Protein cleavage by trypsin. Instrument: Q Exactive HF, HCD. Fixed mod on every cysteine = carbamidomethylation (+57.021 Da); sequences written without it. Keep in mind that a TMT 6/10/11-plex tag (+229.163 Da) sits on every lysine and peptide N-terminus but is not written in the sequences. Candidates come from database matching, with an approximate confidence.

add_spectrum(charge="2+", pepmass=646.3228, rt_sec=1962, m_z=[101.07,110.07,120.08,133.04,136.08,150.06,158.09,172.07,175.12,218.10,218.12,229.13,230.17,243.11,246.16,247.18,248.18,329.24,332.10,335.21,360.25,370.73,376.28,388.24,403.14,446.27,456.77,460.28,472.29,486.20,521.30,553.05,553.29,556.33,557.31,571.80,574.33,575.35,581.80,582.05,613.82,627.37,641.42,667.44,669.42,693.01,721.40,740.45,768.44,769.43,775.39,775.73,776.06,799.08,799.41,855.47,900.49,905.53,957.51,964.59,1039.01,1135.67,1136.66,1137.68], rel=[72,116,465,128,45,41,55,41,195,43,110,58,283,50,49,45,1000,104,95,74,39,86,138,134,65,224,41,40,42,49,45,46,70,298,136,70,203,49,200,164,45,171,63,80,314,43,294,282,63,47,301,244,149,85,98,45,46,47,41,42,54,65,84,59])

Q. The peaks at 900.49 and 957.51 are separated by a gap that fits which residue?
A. Observed 57.02, residue mass 57.02, matched to glycine (G).

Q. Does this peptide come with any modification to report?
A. No, none.

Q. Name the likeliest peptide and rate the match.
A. SAPALACGNAM, probability 99%

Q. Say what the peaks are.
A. y1 (150.06), b2 (388.24), b4 (556.33), b5 (669.42), b6 (740.45), b7 (900.49), b8 (957.51), a2 (360.25), a5 (641.42), Imm-C(cam) (133.04), tag ion (230.17)

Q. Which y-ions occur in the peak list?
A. y1.

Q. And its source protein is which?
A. 4-trimethylaminobutyraldehyde dehydrogenase (Aldh9a1, Q9JLJ3), residues 167 to 177.

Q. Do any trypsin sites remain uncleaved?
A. Missed sites: 0.